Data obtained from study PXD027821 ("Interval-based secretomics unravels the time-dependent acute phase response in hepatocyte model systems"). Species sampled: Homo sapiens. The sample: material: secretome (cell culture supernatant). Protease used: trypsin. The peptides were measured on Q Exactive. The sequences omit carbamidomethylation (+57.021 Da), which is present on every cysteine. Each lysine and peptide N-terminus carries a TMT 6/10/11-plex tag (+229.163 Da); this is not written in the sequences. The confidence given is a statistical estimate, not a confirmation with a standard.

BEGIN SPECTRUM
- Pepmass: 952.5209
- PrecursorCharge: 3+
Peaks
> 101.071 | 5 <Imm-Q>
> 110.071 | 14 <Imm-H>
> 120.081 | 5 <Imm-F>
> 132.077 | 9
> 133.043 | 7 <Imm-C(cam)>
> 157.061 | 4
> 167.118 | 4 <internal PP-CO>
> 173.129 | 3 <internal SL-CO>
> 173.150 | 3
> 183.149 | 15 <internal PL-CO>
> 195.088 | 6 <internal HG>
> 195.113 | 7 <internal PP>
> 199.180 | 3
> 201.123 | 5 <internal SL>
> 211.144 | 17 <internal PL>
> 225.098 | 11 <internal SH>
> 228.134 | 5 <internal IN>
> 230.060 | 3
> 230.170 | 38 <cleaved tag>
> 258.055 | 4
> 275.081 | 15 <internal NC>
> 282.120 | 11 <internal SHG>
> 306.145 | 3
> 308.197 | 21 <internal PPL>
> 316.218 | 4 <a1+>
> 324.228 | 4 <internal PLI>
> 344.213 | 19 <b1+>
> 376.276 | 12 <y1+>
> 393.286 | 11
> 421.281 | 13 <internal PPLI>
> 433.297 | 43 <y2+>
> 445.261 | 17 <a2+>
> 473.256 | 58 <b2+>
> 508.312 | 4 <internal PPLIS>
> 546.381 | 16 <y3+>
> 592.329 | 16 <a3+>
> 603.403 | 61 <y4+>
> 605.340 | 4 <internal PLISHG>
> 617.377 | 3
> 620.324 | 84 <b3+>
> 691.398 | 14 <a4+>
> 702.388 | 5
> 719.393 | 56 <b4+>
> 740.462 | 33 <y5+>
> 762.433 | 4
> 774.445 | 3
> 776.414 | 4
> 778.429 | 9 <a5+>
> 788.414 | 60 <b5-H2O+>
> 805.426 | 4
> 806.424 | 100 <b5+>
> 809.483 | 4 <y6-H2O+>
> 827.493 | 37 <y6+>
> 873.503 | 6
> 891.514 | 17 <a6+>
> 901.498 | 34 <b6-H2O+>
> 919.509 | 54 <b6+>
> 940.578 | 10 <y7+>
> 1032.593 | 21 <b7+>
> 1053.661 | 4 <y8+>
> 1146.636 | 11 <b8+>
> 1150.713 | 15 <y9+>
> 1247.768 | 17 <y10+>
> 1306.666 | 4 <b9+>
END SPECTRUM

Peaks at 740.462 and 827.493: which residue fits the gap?
The match is serine (S): gap 87.031, residue mass 87.032.

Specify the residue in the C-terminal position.
That is lysine (K).

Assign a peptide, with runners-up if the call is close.
NEFVSLINCSSQPPLISHGIGK
Match confidence: 99%

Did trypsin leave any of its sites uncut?
Zero missed sites.

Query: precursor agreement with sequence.
Since the calculated m/z is 952.5212, the error works out to -0.3 ppm.

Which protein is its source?
Double-stranded RNA-binding protein Staufen homolog 1 (STAU1, O95793), residues 515 to 536.